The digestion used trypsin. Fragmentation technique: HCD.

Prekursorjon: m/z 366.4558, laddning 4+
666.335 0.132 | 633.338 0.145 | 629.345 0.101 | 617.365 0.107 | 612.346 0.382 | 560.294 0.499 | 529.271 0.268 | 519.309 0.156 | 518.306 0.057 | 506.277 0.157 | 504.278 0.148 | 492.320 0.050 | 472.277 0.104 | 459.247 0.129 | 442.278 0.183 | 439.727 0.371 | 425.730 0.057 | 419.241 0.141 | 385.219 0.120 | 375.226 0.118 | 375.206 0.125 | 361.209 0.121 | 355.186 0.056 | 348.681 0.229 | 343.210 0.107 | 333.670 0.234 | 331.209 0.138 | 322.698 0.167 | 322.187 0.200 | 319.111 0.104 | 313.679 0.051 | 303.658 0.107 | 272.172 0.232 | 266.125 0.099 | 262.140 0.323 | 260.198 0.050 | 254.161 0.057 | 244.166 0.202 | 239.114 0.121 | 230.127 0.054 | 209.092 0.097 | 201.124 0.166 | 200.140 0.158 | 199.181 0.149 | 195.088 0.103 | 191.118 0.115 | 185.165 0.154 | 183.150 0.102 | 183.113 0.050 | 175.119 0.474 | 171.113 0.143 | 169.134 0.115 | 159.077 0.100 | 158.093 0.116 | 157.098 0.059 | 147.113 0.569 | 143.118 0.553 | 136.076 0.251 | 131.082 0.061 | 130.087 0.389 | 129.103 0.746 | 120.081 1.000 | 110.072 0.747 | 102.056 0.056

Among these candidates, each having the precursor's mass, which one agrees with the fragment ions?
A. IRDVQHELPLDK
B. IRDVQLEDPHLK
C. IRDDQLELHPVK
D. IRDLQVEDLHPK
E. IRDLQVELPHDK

A, i.e. IRDVQHELPLDK.

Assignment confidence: 99%
Matched peaks:
* 102.056 = imm. E
* 110.072 = imm. H
* 129.103 = y1-H2O
* 130.087 = y1-NH3
* 147.113 = y1
* 262.140 = y2
* 375.206 = b6 2+
* 375.226 = y3
* 385.219 = b3
* 439.727 = b7 2+
* 472.277 = y4
* 612.346 = b5